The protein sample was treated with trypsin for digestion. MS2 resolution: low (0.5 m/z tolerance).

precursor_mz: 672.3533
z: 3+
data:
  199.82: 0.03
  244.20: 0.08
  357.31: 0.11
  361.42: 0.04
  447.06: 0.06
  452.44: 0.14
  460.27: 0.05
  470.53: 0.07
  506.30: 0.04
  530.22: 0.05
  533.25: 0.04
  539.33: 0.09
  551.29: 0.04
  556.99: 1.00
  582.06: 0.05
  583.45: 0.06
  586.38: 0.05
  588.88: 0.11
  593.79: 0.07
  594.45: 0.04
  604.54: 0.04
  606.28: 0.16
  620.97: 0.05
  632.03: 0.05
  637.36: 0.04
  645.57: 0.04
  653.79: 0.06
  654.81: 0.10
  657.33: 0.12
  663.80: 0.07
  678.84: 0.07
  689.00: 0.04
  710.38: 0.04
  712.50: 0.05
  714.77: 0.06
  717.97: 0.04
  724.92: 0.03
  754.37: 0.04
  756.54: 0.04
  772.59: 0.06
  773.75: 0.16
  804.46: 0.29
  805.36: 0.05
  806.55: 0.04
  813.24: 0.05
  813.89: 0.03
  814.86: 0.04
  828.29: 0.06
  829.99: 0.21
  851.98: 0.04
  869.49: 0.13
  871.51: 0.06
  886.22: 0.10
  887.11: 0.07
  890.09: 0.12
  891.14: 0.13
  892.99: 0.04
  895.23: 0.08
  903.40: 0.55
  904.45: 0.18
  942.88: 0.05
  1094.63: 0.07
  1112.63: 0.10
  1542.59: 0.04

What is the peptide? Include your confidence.
VMVEDVMVPDSTEILLPK
How sure: 99%

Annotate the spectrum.
244.20	y2
357.31	y3
583.45	y5
712.50	y6
1112.63	y10
556.99	y10++
606.28	y11++
892.99	y16++
804.46	b7
903.40	b8
773.75	b14++
829.99	b15++
1094.63	y10-H2O
452.44	y4-H2O or b8++
805.36	b7 13C
904.45	b8 13C